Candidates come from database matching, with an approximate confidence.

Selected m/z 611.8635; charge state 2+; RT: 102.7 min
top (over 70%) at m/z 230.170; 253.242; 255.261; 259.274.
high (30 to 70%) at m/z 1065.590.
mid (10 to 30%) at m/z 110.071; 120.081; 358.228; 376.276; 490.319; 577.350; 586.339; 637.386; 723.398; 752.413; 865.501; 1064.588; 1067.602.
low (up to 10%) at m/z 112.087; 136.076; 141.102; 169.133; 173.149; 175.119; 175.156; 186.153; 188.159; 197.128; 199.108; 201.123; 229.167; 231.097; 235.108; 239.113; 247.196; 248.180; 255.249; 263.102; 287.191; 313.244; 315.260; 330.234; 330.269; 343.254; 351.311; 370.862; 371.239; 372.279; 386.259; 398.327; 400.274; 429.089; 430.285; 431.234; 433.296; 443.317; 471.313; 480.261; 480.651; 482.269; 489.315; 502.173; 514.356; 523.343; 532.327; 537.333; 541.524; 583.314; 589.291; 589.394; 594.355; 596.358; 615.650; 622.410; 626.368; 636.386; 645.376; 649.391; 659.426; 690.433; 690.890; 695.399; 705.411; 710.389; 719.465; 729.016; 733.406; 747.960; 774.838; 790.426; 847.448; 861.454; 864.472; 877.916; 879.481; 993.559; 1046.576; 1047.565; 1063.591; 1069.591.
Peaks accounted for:
tag ion	230.17
y4	637.39
b3	586.34
Imm-F	120.08
y1	376.28
y3	490.32
b1	358.23
y5	752.41
y6	865.50
a1	330.23
y2	433.30
b2	471.31
b5	790.43
a4	705.41
a2	443.32
b4	733.41
b6	847.45
Best match: [TMT6plex]-QIDFGGK[TMT6plex]
Assignment confidence: 99%
Error: +0.1 ppm | Bonds covered: 6 of 6 | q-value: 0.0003 | Organism: Mytilus galloprovincialis | Neutral mass: 1221.712 Da | Order not fixed by the main ion series: none
Probably co-isolated: [TMT6plex]-GIHGEHTESVGGVFDISNK[TMT6plex], 4+, precursor 611.08. Ions: b2 400.27, b3 537.33, y3 577.35, b4 594.36, y4 690.43, b5 723.40

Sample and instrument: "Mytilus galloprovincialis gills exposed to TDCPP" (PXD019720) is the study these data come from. Species sampled: Mytilus galloprovincialis. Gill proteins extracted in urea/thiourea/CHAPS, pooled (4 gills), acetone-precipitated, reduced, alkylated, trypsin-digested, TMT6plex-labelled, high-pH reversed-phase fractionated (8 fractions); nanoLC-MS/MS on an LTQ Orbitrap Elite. The sample: run type: fraction series; material: gills; mixed conditions: control, solvent control (acetone) and TDCPP 10 µg/L at 7 and 28 days; extract: high pH reversed-phase peptide fraction; fraction: fraction 5. Proteolytic enzyme: trypsin. Instrument used: LTQ Orbitrap Elite.